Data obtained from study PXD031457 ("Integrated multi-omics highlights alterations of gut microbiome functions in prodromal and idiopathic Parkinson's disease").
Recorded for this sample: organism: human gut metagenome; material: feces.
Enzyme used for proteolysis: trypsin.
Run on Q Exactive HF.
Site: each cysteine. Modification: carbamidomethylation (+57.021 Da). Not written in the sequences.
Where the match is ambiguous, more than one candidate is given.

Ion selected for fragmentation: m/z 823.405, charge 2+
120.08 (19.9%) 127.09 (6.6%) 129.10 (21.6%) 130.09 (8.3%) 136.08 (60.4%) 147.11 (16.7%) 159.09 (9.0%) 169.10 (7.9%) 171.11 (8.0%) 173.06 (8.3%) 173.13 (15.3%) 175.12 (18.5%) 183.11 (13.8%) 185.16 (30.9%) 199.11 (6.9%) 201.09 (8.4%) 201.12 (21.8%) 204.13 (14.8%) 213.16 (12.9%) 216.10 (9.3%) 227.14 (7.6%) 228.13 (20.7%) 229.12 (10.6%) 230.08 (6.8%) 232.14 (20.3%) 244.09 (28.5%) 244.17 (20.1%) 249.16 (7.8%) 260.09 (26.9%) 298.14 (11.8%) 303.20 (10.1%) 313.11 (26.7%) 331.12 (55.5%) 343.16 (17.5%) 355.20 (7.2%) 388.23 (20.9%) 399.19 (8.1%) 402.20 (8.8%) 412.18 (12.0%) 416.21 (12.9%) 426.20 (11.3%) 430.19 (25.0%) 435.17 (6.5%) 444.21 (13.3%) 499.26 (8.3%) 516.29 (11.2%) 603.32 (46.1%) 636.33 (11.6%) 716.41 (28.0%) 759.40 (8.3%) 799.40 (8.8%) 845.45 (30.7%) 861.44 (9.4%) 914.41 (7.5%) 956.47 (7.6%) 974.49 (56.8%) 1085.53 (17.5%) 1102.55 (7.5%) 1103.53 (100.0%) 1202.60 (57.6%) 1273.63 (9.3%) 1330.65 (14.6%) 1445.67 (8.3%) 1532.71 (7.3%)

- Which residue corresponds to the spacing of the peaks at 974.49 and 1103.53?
  The step is 129.04; glutamate (E) has residue mass 129.04 and matches it.

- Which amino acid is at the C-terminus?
  R = arginine.

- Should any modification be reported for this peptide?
  No, none.

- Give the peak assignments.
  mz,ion
171.11,internal AV
173.06,internal DG
173.13,a2
175.12,y1
183.11,b2-H2O
201.12,b2
216.10,internal SQ
228.13,internal GAV
229.12,internal VE
232.14,y2
244.09,internal DGA
260.09,internal SDG
298.14,b3-H2O
331.12,internal SDGA
343.16,internal DGAV
388.23,y4
416.21,a5
426.20,b5-H2O
444.21,b5
499.26,y5-NH3
516.29,y5
603.32,y6
716.41,y7
845.45,y8
956.47,y9-H2O
974.49,y9
1085.53,y10-H2O
1103.53,y10
1202.60,y11
1273.63,y12
1330.65,y13
1445.67,y14
1532.71,y15

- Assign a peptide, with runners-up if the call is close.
  ISDGAVEEEISQGVGR
Match confidence: near certain, 99%

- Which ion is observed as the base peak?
  m/z 1103.53 is due to y10, that is, the last 10 residues (EEEISQGVGR), charge 1+.

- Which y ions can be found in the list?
  y1, y2, y4, y5, y6, y7, y8, y9, y10, y11, y12, y13, y14 and y15.